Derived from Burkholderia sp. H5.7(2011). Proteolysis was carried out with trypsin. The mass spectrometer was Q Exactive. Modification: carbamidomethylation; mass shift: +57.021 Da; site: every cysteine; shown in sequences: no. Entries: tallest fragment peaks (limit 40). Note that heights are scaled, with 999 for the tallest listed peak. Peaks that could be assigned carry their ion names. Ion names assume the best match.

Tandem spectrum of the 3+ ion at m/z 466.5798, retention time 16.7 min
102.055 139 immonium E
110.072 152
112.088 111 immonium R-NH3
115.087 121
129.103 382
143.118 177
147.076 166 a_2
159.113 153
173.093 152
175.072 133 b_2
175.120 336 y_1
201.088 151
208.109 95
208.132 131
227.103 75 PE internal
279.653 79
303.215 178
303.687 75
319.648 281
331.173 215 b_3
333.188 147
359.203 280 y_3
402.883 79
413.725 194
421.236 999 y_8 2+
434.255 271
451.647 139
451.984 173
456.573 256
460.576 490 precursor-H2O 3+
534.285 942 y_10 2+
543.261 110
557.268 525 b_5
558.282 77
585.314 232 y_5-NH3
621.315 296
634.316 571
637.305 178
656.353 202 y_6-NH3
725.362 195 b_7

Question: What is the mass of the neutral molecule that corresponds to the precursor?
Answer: The neutral mass is 1396.718 Da, from (m/z − 1.00728) × 3.

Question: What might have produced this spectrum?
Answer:
#1 SSRPEPAASRPSR 99%

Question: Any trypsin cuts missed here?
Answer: None.

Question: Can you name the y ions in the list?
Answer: y1, y3, y8 and y10.

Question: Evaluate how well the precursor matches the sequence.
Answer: theoretical_mz=466.5797; error=+0.3 ppm.